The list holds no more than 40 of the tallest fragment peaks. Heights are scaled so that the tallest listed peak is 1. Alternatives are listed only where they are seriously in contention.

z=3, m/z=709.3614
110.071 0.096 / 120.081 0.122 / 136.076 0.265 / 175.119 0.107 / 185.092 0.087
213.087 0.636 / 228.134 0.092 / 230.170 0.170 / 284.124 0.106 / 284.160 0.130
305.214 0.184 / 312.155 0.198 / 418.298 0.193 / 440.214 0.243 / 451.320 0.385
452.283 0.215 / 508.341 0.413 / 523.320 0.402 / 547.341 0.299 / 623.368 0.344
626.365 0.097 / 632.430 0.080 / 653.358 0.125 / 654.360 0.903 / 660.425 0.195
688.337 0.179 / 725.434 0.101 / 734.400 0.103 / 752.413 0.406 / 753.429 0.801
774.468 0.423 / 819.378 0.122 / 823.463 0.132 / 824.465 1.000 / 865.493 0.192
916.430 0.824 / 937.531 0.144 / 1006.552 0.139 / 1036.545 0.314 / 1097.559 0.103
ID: [TMTpro]-LELNYC[Carbamidomethyl]IPMGVQGGDR
Reliability: very strong, 99%
Mods: a TMTpro tag on the N-terminus and carbamidomethylation on C6; Precursor mass error: +0.1 ppm; Matched intensity: 28%; Bonds covered: 10 of 15; Source protein: Sorting and assembly machinery component 50 homolog (Samm50, Q8BGH2); Location: 440-455; Measured neutral mass: 2125.062 Da; Residues the ladder does not order: G10-D15
What each peak is:
916.43: y9
774.47: b4
547.34: b2
136.08: immonium Y
660.43: b3
418.30: b1
305.21: whole tag
688.34: y7
937.53: b5
819.38: y8
175.12: y1
1097.56: b6
632.43: a3
Probable second peptide in the scan: [TMTpro]-FAMVAPDVQIEDGK[TMTpro] (3+), giving y1 451.32, y2 508.34, b2 523.32, y3 623.37, b3 654.36, y4 752.41, b4 753.43, b5 824.47, y5 865.49, b7 1036.55

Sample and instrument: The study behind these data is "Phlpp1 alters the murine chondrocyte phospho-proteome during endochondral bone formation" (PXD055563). The sample under study is from Mus musculus. Sample conditions: material: chondrocytes; extract: total protein (unenriched); fraction: 07. The digest was prepared with trypsin. Instrument of acquisition: Orbitrap Fusion Lumos.